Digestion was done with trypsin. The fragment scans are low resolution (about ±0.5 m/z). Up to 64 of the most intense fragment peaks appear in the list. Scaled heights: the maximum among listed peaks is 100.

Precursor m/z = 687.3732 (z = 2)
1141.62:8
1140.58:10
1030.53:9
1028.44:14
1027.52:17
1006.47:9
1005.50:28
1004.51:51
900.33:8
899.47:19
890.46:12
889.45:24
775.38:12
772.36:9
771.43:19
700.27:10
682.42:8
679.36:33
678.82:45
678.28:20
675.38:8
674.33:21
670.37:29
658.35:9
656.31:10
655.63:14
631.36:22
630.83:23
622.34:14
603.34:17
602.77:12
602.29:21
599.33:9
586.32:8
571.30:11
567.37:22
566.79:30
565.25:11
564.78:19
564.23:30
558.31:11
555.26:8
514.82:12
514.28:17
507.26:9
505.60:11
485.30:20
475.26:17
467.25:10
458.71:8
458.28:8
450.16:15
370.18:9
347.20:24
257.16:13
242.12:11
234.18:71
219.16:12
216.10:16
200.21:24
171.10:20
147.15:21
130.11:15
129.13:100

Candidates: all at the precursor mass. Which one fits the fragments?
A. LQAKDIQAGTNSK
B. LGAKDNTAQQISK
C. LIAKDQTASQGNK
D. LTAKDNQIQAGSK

LGAKDNTAQQISK, choice B. b and y ions that find a matching peak: 8 for A, 25 for B, 2 for C and 8 for D.

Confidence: 0.99
Assignments: y1-H2O at 129.13; y2 at 234.18; y9 at 1004.51; parent-H2O^2 at 678.82; y10^2 at 566.79; y9 M+1 at 1005.50; y3 at 347.20; y8 at 889.45; y12^2 at 630.83; y11^2 at 602.29; y6 at 674.33; y1 at 147.15; b2 at 171.10; b5 at 485.30; b8 at 771.43; b9 at 899.47; y5 at 603.34; y4 at 475.26; b10 at 1027.52; y2-H2O at 216.10; b10 M+1 at 1028.44; y7 at 775.38; y8 M+1 at 890.46; a6 or b11^2 at 571.30; b3 at 242.12; b5-H2O at 467.25; b11 at 1140.58; b7 at 700.27; b8 M+1 at 772.36; b4 at 370.18; b6 at 599.33; b7-H2O at 682.42; b11 M+1 at 1141.62; y6 M+1 at 675.38; b9 M+1 at 900.33; y4-NH3 at 458.28; y5-NH3 at 586.32